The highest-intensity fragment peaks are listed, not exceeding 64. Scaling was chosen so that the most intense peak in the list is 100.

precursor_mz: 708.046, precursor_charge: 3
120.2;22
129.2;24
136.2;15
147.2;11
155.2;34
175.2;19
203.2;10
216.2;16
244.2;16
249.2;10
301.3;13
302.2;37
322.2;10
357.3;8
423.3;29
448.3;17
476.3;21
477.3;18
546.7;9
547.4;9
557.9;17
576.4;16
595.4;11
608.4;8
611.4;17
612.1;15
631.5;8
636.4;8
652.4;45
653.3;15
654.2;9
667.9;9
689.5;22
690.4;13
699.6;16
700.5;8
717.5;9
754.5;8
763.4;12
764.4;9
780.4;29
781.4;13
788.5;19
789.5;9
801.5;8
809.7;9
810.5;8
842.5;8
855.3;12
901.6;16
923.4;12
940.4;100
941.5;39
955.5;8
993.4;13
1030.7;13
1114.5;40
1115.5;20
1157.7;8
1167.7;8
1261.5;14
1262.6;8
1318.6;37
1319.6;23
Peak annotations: {"y1": 175.2, "y5": 477.3, "y6": 576.4, "y7": 689.5, "y8": 788.5, "y9": 901.6, "y10": 1030.7, "y11": 1167.7, "y16^2": 855.3, "y18^2": 940.4, "b2": 244.2, "b3": 301.3, "b7^2": 357.3, "b8": 842.5, "b9": 955.5, "b11^2": 611.4, "b12^2": 667.9, "b13^2": 717.5, "a2": 216.2, "y7+i": 690.4, "y8+i": 789.5}
Proposed peptide: (+57.02)-DAGLGKNEIHEIVLVGGSTR
Posterior probability: 50%
Other possibilities: D(+57.02)AGLGKNEIHEIVLVGGSTR (prob. 15%)

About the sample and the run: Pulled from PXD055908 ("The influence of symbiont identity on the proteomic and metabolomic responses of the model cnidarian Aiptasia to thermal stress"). The biological source of the sample is Exaiptasia diaphana. Recorded for this sample: material: host tissue fraction (symbionts removed). The protease here was trypsin. Mass spectrometer: Orbitrap Fusion Lumos. Fragmentation method: HCD. Fragment tolerance: 0.5 m/z.